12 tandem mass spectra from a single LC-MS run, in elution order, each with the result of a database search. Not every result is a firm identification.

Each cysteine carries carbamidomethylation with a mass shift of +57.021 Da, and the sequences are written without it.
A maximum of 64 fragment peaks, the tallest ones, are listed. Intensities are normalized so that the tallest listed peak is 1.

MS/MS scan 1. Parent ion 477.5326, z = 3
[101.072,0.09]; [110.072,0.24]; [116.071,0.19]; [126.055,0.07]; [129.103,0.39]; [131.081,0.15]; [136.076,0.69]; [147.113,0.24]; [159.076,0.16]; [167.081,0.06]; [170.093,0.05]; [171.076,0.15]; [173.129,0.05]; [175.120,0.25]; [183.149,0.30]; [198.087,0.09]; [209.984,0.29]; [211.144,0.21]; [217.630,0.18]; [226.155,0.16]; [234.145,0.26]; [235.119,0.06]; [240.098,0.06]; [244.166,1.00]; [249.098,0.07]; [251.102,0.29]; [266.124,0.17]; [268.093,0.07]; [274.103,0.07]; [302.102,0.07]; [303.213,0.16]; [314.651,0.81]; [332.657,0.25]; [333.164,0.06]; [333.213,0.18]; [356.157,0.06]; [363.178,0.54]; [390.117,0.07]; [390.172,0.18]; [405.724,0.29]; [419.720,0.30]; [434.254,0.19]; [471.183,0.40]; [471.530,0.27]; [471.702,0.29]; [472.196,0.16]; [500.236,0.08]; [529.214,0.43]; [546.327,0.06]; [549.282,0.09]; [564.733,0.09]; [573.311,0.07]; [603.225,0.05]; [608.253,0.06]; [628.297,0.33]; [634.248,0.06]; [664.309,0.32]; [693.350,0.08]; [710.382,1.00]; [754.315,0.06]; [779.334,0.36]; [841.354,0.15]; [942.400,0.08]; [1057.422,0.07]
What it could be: unknown

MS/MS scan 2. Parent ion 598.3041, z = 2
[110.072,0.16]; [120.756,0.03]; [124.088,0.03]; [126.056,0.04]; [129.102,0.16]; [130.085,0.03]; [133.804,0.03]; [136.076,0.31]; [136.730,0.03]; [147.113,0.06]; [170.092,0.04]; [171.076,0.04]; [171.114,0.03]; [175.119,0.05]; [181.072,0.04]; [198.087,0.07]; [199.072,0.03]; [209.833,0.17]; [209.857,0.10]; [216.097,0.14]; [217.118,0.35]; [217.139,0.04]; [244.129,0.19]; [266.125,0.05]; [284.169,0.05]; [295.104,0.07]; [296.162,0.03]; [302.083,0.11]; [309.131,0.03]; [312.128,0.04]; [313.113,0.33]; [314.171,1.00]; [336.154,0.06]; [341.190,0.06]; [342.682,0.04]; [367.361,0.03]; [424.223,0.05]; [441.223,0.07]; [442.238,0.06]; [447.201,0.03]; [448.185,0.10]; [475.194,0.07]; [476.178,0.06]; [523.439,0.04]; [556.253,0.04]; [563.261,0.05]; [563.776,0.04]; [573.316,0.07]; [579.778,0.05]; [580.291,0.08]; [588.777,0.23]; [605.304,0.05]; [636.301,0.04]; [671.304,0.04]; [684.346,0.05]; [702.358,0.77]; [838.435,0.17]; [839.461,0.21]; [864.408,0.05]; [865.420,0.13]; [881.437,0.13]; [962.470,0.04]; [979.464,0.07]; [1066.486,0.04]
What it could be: unidentified

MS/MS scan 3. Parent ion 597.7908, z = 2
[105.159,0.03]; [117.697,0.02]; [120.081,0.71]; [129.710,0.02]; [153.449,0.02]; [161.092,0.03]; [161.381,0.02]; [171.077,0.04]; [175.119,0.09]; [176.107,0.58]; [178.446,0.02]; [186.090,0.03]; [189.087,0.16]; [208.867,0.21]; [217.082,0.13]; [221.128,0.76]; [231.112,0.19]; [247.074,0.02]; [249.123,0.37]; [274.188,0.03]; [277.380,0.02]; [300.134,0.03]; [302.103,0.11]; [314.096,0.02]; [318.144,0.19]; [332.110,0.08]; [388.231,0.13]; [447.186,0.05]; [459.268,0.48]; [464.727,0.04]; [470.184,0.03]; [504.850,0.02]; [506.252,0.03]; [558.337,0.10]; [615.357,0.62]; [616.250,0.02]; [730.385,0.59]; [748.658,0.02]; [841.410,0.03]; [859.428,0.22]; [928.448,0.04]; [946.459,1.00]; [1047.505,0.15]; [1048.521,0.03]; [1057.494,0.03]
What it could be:
#1 FTSTYYREK, toss-up, 40%
#2 another sequence or form, toss-up, 60%
Interpreted peaks: 120.081 imm. F, 161.092 internal TS-CO, 171.077 internal TS-H2O, 189.087 internal TS, 221.128 a2, 231.112 b2-H2O, 249.123 b2, 318.144 b3-H2O, 464.727 y7-H2O++, 841.410 y6-H2O, 859.428 y6, 928.448 y7-H2O, 946.459 y7, 1047.505 y8

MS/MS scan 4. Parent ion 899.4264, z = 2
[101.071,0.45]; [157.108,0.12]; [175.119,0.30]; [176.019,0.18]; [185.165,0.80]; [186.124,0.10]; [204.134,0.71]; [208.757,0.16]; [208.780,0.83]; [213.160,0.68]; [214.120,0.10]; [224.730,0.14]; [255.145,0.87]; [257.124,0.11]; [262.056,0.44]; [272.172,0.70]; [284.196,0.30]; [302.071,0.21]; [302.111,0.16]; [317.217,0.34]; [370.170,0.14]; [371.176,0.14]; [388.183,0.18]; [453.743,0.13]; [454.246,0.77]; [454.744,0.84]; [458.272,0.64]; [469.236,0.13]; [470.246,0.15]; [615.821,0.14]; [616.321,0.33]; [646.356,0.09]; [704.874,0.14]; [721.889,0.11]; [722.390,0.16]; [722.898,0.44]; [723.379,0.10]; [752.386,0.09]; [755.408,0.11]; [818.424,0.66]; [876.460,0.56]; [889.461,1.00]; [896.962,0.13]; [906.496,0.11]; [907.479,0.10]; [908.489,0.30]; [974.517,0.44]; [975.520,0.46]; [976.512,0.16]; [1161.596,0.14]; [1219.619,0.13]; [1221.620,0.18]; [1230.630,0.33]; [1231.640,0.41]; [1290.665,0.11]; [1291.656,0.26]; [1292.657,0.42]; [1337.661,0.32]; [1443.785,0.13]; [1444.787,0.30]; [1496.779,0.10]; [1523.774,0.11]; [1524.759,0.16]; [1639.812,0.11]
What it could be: none found

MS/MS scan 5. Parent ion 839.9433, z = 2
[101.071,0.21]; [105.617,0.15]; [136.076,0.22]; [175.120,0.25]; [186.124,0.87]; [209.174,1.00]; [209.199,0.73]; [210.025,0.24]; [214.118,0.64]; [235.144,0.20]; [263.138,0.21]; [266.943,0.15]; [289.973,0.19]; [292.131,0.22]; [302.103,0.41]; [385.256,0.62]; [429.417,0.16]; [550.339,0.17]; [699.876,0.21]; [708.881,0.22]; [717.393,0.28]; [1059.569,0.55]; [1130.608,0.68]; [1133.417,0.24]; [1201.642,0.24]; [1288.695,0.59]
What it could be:
#1 VYQSAATQIDDAIRK, very likely, 90%
Matched intensity: 37%; Bond coverage: 6 of 14; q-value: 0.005
Interpreted peaks: 101.071 imm. Q, 136.076 imm. Y, 235.144 a2, 263.138 b2, 699.876 y13-H2O++, 708.881 y13++, 717.393 y6, 1059.569 y9, 1130.608 y10, 1201.642 y11, 1288.695 y12

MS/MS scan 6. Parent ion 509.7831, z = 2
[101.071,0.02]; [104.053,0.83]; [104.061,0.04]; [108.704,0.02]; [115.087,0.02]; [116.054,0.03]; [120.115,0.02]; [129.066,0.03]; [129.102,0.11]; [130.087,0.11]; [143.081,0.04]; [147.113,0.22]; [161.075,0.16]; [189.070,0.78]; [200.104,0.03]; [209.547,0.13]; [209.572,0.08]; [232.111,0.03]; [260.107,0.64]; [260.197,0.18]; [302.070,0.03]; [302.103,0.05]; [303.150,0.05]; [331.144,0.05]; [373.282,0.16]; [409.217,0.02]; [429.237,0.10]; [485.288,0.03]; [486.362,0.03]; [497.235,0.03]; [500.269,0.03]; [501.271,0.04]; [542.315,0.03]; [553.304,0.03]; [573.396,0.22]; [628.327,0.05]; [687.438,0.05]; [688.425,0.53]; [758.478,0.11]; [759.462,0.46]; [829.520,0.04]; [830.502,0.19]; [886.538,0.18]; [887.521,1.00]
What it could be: unidentified

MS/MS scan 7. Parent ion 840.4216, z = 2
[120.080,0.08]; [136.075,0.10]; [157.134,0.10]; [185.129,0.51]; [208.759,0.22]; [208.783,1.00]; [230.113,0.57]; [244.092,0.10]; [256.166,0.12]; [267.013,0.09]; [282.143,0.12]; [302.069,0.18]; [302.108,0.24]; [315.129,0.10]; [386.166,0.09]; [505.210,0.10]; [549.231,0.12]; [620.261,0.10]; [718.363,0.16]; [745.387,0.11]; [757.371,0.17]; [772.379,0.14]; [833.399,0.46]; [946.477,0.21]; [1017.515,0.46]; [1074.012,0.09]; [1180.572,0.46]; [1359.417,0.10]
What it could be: unknown

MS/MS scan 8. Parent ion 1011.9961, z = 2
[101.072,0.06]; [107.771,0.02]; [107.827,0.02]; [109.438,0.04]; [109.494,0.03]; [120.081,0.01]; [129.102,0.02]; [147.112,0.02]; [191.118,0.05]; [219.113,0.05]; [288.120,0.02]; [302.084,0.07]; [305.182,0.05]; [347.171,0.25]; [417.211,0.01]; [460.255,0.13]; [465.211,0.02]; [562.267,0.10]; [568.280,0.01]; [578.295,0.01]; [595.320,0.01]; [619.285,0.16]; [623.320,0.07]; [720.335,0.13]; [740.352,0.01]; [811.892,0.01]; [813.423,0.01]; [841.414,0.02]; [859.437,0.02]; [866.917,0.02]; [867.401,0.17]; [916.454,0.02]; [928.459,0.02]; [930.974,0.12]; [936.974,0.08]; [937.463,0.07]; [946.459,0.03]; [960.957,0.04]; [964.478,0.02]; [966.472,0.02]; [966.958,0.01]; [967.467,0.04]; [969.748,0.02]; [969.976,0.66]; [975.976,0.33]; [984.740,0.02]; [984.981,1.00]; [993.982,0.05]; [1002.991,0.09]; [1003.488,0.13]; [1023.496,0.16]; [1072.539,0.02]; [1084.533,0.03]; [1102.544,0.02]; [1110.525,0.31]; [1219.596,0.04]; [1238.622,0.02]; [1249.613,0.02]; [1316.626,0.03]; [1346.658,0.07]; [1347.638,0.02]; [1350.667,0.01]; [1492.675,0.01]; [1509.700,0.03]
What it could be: unknown

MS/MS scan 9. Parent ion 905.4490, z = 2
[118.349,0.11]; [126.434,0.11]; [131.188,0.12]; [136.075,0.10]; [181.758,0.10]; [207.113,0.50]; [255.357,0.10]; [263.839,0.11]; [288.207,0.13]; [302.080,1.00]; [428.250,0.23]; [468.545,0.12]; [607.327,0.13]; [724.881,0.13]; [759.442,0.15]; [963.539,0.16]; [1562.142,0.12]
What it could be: not identified

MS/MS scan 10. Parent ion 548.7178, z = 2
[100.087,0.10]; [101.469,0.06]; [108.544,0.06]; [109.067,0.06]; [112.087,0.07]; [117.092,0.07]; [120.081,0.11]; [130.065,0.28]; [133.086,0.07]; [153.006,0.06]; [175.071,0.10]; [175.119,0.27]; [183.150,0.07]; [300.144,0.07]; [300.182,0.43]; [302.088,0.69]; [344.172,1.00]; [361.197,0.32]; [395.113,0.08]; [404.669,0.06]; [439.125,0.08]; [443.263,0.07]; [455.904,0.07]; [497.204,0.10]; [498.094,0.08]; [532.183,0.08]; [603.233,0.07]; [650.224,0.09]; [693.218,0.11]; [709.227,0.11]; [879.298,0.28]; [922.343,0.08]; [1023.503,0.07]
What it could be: no confident match

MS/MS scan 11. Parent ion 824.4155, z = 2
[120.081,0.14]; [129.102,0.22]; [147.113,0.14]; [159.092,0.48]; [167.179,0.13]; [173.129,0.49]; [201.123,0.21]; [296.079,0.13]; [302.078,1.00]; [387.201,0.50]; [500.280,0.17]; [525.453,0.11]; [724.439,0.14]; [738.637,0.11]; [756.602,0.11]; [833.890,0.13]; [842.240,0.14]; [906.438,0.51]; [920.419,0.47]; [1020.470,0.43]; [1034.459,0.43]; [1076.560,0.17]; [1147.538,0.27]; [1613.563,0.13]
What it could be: unidentified

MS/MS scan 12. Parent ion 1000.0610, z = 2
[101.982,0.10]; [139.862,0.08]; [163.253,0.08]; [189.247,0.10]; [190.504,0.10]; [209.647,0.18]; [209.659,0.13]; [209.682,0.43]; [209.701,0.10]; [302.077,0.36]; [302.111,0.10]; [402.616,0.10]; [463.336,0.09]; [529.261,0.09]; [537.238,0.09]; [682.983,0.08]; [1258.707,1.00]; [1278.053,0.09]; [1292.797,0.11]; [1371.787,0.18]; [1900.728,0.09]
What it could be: no confident match

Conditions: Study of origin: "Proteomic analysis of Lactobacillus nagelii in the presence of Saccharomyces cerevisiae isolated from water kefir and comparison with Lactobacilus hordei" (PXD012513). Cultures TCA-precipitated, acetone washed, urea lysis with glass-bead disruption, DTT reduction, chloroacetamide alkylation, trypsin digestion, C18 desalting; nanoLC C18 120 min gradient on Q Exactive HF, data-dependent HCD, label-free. The sample: organism: Liquorilactobacillus hordei; strain: TMW 1.1822; material: whole culture cells; treatment: none (single culture); time: 10 hour; medium: water kefir medium. Protein digestion was performed with trypsin. Acquired on Q Exactive HF with HCD.